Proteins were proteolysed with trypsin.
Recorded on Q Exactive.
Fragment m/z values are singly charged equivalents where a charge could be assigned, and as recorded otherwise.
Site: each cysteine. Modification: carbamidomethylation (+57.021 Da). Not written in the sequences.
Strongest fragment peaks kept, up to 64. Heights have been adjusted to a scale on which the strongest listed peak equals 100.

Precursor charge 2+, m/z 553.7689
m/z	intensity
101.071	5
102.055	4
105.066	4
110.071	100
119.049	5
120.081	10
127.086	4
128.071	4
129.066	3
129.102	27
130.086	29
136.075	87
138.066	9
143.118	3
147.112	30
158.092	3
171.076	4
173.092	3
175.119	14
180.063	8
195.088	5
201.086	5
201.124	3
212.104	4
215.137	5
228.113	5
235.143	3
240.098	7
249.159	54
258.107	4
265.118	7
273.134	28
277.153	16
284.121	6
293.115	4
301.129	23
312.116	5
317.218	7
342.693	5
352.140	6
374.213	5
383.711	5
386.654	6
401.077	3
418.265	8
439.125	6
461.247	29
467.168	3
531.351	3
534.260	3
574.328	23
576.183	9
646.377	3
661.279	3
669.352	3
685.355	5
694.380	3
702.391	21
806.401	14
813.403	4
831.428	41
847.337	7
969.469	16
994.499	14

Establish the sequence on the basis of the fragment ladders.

Neutral precursor mass: 1105.523 Da, from m/z 553.7689 at charge 2+.

y ions in order from the C-terminus, measured from water plus a proton (19.018):
y1 147.112: +128.094 = K
y3 317.218: +170.106 = a gap consistent with A + V, or G + L/I
y4 418.265: +101.047 = T
y5 531.351: +113.086 = L/I
y6 646.377: +115.026 = D
y7 806.401: +160.024 = C(+57.02)
y8 969.469: +163.068 = Y
Taking the last y ion from MH+ leaves 137.06 = H

b series read N-terminus first; origin at a proton (1.007):
b2 301.129: +300.122 = a gap consistent with H + Y, or N + W
b4 576.183: +275.054 = a gap consistent with C(+57.02) + D
b(n) 847.337: +271.154 = a gap (residues unknown)
Beyond the last b ion, up to the whole peptide (MH+, less water): 241.18 = a gap consistent with K + L/I

Joining the ladders at b 847.337 and y 317.218: 57.02 = G
Joining the ladders at b 847.337 and y 147.112: 113.09 = L/I

Matched peptide: HYCDITGLK. Calculated mass: 1105.523 Da. Note that the steps do not separate L from I.

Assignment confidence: secure
Fragment annotation: 110.07 H immonium; 136.08 Y immonium; 147.11 y1; 130.09 y1-NH3; 273.13 a2; 129.10 y1-H2O; 301.13 b2; 969.47 y8; 806.40 y7; 576.18 b4; 418.27 y4; 847.34 b7; 317.22 y3; 386.65 b6-H2O 2+; 439.13 int(YCD); 215.14 int(IT); 201.12 y4-NH3 2+; 531.35 y5; 646.38 y6